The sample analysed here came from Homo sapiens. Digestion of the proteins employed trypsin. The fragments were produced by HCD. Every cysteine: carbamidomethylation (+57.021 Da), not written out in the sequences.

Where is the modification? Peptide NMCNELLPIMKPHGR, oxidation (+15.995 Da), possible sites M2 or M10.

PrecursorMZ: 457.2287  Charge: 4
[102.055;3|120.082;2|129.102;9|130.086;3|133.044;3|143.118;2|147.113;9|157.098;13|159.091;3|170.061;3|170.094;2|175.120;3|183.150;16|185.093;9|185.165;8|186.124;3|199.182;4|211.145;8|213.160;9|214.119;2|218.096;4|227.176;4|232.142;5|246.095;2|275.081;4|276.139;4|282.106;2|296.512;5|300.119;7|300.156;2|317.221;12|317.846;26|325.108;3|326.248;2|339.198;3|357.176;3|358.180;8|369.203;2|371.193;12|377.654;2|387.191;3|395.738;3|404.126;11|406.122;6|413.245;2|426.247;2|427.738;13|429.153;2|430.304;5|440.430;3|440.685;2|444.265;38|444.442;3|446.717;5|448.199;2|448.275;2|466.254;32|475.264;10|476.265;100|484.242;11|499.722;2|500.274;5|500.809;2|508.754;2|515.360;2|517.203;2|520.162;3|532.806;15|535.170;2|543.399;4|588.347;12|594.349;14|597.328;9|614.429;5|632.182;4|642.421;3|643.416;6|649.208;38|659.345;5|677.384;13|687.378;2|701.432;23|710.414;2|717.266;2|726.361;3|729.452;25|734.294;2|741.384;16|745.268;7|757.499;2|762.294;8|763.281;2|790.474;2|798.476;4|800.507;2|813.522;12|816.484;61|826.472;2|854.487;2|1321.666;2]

The modified site is M10, giving NMCNELLPIM[+15.9949]KPHGR. Compatible with y(8)+++ at 317.846, y(8)++ at 476.265 and b(5) at 649.208: M10. Not compatible: M2.

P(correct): 99%
Fragment matches: {"imm. E": 102.055, "imm. C(cam)": 133.044, "y(1)": 175.120, "a(2)": 218.096, "y(2)": 232.142, "b(2)": 246.095, "y(8)+++": 317.846, "y(6)-CH4SO++": 339.198, "int NEL": 357.176, "int PIM[+15.9949]": 358.180, "y(3)": 369.203, "y(6)++": 371.193, "y(7)-CH4SO++": 395.738, "int CNE": 404.126, "b(3)": 406.122, "y(7)++": 427.738, "y(8)-CH4SO++": 444.265, "y(4)": 466.254, "y(8)++": 476.265, "y(9)-CH4SO++": 500.809, "b(4)": 520.162, "y(9)++": 532.806, "y(5)": 594.349, "b(5)-NH3": 632.182, "b(5)": 649.208, "y(6)-CH4SO": 677.384, "a(6)": 734.294, "y(6)": 741.384, "b(6)-NH3": 745.268, "b(6)": 762.294, "y(7)-CH4SO": 790.474}